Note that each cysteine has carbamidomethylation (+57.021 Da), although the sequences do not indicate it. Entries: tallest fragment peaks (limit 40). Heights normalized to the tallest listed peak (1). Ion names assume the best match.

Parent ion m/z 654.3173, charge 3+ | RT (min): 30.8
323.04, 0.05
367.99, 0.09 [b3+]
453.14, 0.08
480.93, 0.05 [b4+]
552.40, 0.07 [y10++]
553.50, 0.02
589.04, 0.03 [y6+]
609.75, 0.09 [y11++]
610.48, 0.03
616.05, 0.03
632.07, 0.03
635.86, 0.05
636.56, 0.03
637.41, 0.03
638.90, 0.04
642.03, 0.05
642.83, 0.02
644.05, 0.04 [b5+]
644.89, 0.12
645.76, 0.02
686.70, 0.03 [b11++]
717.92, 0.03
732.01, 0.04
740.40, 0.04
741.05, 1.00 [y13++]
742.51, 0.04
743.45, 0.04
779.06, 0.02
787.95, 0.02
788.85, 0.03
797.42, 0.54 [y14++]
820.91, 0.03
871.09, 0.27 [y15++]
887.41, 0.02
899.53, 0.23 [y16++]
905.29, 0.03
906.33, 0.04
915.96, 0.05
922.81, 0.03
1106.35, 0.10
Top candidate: YGFIYVDRDNEGNGTLK, almost certain, 99%
Formula: C87H129N23O29; Share of listed intensity explained: 68%; Bond coverage: 8 of 16; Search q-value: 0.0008; Protein: 6-phospho-beta-glucosidase (C8U37_104112, A0A2T5INR2); Species: Trichococcus patagoniensis; Neutral mass: 1959.930 Da

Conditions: The sample comes from Trichococcus patagoniensis. Sample conditions: strain: DSM 18806T; material: cells; treatment: growth at 30 °C; extract: French press lysate, in-gel tryptic digest; fraction: gel slice b. The enzyme used for digestion was trypsin. The instrument was LTQ Orbitrap, and the fragmentation method was CID. Fragment tolerance: 0.5 m/z.